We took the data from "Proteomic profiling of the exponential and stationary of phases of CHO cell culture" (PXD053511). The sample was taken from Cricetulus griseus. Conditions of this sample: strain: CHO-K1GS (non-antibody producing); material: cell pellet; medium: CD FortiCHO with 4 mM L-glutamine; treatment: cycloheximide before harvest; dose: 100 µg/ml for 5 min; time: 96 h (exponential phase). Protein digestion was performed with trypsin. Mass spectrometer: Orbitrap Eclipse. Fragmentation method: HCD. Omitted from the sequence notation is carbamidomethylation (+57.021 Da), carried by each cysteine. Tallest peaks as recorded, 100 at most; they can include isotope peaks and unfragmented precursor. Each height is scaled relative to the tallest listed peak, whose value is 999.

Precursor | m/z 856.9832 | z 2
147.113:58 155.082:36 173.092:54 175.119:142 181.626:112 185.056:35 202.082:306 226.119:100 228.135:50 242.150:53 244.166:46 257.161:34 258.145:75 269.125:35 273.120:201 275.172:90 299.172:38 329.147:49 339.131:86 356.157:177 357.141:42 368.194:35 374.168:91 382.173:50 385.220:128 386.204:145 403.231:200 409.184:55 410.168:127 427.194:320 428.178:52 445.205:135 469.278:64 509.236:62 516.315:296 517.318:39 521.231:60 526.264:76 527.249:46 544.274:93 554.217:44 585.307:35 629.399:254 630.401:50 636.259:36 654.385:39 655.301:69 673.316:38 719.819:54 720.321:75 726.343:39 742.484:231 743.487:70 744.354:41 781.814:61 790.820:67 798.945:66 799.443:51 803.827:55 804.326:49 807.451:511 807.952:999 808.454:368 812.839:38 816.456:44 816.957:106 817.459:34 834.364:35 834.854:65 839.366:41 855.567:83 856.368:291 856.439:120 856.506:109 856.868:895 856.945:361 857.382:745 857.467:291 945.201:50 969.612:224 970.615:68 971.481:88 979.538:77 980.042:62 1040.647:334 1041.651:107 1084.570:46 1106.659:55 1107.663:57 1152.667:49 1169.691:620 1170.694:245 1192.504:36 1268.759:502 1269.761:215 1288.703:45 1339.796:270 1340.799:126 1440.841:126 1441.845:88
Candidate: SNATAVEANILLLQQK (confidence 99%)
Precursor mass error: +2.9 ppm; Intensity explained: 49%; Backbone bonds with an ion: 13 of 15; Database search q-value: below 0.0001; Neutral mass: 1711.952 Da; Residues the ladder does not order: S1-N2, N9-I10
Annotated peaks:
147.113 y1
275.172 y2
403.231 y3
516.315 y4
629.399 y5
742.484 y6
969.612 y8
1040.647 y9
1169.691 y10
1268.759 y11
1339.796 y12
1440.841 y13
202.082 b2
273.120 b3
374.168 b4
445.205 b5
544.274 b6
673.316 b7
744.354 b8
971.481 b10
1084.570 b11
257.161 y2-H2O
258.145 y2-NH3
385.220 y3-H2O
386.204 y3-NH3
1152.667 y10-NH3
185.056 b2-NH3
356.157 b4-H2O
357.141 b4-NH3
427.194 b5-H2O
428.178 b5-NH3
526.264 b6-H2O
527.249 b6-NH3
655.301 b7-H2O
726.343 b8-H2O
155.082 int AT-H2O
173.092 int AT
228.135 int NI
242.150 int LQ
299.172 int ANI
517.318 y4+i
630.401 y5+i
743.487 y6+i
970.615 y8+i
1041.651 y9+i
1170.694 y10+i
1269.761 y11+i
1340.799 y12+i
1441.845 y13+i